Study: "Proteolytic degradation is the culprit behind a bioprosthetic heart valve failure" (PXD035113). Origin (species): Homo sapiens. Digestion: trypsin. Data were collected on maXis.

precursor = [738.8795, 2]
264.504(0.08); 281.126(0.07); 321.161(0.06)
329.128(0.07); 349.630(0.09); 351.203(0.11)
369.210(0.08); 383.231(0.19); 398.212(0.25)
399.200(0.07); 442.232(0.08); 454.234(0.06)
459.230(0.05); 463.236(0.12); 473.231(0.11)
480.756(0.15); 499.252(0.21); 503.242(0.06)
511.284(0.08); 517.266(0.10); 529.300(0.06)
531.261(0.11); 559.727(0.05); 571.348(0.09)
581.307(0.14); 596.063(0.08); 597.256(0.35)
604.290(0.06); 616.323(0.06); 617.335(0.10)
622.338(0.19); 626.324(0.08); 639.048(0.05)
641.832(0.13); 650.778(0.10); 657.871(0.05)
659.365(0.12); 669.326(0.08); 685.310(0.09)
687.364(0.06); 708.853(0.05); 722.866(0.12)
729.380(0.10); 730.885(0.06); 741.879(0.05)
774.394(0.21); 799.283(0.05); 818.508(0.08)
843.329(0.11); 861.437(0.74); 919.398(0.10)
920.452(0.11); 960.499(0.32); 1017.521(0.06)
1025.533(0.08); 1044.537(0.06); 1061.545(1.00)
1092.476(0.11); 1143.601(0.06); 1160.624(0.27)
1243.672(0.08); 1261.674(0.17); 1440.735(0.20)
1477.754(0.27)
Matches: {"[+57.0215]-GTTVTVSSASPTSPK": "65%"}
Peak assignments: 480.756 = y10^2, 499.252 = b5-H2O, 511.284 = y5-H2O, 517.266 = b5, 529.300 = y5, 616.323 = b6, 622.338 = y13-H2O^2, 687.364 = y7, 774.394 = y8, 861.437 = b9, 960.499 = y10, 1044.537 = y11-NH3, 1061.545 = y11, 1143.601 = y12-NH3, 1160.624 = y12, 1243.672 = y13-H2O, 1261.674 = y13